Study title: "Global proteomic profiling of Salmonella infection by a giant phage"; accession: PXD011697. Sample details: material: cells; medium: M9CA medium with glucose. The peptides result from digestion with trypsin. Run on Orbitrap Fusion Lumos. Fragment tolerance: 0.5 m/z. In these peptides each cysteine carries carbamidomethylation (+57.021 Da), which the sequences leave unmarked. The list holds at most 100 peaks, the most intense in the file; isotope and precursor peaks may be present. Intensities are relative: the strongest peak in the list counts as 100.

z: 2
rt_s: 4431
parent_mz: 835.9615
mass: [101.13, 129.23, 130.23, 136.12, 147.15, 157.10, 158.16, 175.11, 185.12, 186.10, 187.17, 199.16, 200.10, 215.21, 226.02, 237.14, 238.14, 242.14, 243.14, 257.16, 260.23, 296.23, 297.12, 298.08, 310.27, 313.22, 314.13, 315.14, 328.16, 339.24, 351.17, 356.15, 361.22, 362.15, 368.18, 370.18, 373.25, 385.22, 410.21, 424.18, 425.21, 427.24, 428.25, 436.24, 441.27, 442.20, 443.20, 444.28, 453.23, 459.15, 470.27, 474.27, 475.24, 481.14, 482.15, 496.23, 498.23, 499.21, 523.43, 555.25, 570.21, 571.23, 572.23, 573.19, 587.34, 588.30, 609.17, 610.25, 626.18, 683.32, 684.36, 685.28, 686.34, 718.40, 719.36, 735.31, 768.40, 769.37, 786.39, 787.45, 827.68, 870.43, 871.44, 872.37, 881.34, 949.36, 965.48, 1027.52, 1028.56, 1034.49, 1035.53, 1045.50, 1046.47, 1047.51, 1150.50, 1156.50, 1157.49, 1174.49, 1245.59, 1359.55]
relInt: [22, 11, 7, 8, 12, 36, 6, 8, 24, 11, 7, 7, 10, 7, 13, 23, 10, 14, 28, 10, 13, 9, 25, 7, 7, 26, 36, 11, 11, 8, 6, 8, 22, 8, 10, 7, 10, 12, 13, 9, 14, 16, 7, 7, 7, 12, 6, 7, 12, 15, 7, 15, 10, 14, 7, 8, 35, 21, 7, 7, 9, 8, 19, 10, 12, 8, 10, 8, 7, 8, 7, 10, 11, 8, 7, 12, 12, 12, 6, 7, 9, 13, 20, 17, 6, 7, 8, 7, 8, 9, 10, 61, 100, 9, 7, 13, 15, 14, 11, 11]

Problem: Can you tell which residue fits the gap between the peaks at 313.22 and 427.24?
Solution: The residue mass of asparagine (N) is 114.04, which matches the gap of 114.02.

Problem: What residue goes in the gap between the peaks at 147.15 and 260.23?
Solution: Delta = 113.08; match: leucine or isoleucine (L/I) (residue mass 113.08).

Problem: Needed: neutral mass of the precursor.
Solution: Taking the proton mass 1.00728 off the m/z and then multiplying by 2 gives 1669.908 Da.

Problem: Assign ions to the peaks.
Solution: 147.15: y1, 260.23: y2, 361.22: y3, 474.27: y4, 718.40: y6, 1045.50: y9, 523.43: y9^2, 185.12: b2, 313.22: b3, 427.24: b4, 498.23: b5, 626.18: b6, 242.14: y2-H2O, 243.14: y2-NH3, 1027.52: y9-H2O, 1028.56: y9-NH3, 296.23: b3-NH3, 410.21: b4-NH3, 481.14: b5-NH3, 157.10: a2, 470.27: a5, 587.34: y5 or y10^2

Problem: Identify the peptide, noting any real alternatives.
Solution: ALQNAQPTEMLLTLK
Est. probability: 0.99